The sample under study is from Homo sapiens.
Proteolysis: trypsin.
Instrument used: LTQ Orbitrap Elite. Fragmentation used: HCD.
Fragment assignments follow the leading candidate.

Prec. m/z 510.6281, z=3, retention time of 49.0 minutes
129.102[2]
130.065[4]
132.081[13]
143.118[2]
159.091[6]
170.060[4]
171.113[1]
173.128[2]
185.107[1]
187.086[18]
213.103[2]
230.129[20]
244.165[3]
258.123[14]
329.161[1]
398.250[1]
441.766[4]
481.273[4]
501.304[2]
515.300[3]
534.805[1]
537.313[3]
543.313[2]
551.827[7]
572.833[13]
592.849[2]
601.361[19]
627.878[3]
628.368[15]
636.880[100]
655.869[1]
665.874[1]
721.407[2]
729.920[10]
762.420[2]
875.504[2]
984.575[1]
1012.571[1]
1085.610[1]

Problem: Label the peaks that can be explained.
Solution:
ion	m/z
y1-H2O	129.102
internal AV-CO	143.118
imm. W	159.091
internal AV	171.113
a2	230.129
y2	244.165
b2	258.123
b3	329.161
internal AVAR	398.250
y9-NH3^2	543.313
y9^2	551.827
y10-NH3^2	592.849
y10^2	601.361
y11-H2O^2	627.878
y11-NH3^2	628.368
y11^2	636.880
y12-NH3^2	721.407
y12^2	729.920
y6	762.420
y7	875.504

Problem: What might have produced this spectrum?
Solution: AWAVARLSQRFPK
ID confidence: firm

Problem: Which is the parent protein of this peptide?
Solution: Albumin (ALB, P02768), residues 237 to 249.

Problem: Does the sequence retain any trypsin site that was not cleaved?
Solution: Count: 2. Location: after R6 and R10.